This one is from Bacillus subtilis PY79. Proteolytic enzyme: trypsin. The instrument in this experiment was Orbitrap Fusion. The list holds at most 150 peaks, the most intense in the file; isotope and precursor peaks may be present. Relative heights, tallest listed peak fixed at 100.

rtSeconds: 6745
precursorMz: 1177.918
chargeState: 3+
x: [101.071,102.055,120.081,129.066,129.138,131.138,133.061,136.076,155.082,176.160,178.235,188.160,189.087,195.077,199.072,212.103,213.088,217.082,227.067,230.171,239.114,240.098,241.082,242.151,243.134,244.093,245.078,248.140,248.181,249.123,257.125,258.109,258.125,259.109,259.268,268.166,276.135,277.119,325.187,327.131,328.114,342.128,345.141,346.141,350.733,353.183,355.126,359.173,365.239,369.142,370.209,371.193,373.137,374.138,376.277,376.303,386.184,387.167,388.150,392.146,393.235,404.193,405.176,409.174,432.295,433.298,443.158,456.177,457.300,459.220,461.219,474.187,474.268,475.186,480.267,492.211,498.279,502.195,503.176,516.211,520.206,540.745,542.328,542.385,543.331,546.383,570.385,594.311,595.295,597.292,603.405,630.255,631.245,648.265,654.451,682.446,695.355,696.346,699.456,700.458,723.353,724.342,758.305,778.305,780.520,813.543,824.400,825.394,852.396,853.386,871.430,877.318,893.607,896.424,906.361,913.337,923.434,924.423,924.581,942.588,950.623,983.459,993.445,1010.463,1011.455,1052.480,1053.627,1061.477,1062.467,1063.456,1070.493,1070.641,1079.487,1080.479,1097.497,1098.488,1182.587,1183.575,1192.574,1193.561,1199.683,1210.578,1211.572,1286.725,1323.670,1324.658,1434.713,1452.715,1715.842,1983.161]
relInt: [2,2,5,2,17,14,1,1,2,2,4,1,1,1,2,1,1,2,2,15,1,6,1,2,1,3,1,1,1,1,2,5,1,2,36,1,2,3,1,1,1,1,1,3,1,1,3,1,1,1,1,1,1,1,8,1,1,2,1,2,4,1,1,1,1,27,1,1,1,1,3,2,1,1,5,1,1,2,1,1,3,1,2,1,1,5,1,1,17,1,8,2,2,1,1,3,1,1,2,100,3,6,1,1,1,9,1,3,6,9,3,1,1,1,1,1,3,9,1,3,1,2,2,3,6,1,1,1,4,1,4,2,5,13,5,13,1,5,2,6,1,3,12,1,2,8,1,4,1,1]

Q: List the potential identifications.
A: (+229.16)-YSNEEASSIIQQFEDQFSEQEIPGIGK(+229.16)
Probability: 99%

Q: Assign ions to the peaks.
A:
m/z 101.071: Imm-Q
m/z 102.055: Imm-E
m/z 120.081: Imm-F
m/z 129.138: tag reporter
m/z 131.138: tag reporter
m/z 136.076: Imm-Y
m/z 155.082: int(PG)
m/z 189.087: int(SE-CO)
m/z 199.072: int(SE-H2O)
m/z 217.082: int(SE)
m/z 227.067: int(ED-H2O)
m/z 230.171: cleaved tag
m/z 240.098: int(EQ-H2O)
m/z 242.151: int(IQ)
m/z 243.134: int(EI)
m/z 244.093: int(NE)
m/z 245.078: int(ED)
m/z 248.140: int(QF-CO)
m/z 249.123: int(FE-CO)
m/z 257.125: int(QQ)
m/z 258.109: int(EQ)
m/z 259.109: int(FE-H2O)
m/z 268.166: int(IPG)
m/z 276.135: int(QF)
m/z 277.119: int(FE)
m/z 325.187: int(PGIG)
m/z 327.131: int(SEQ-H2O)
m/z 345.141: int(SEQ)
m/z 350.733: y5^2
m/z 353.183: int(QEI-H2O)
m/z 355.126: int(NEE-H2O)
m/z 365.239: a1
m/z 370.209: int(IQQ)
m/z 371.193: int(QEI)
m/z 373.137: int(NEE)
m/z 374.138: int(FED-H2O)
m/z 376.277: y1
m/z 387.167: int(QFE-H2O)
m/z 392.146: int(FED)
m/z 393.235: b1
m/z 404.193: int(QQF)
m/z 405.176: int(QFE)
m/z 433.298: y2
m/z 474.187: int(SEQE)
m/z 475.186: int(SEQE) iso1
m/z 480.267: b2
m/z 492.211: int(QFSE)
m/z 520.206: int(QFED)
m/z 546.383: y3
m/z 594.311: b3
m/z 603.405: y4
m/z 695.355: a4
m/z 700.458: y5
m/z 723.353: b4
m/z 813.543: y6
m/z 824.400: a5
m/z 852.396: b5
m/z 923.434: b6
m/z 924.581: y7-H2O
m/z 942.588: y7
m/z 993.445: b7-NH3
m/z 1010.463: b7
m/z 1053.627: y8-NH3
m/z 1070.641: y8
m/z 1079.487: b8-H2O
m/z 1080.479: b8-NH3
m/z 1097.497: b8
m/z 1182.587: a9
m/z 1192.574: b9-H2O
m/z 1193.561: b9-NH3
m/z 1199.683: y9
m/z 1210.578: b9
m/z 1286.725: y10
m/z 1323.670: b10

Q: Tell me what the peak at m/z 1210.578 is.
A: m/z 1210.578 is identified as b9, representing the first 9 residues (YSNEEASSI), charge 1+.

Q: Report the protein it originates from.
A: Protein-arginine kinase (mcsB, P37570), residues 45 to 71.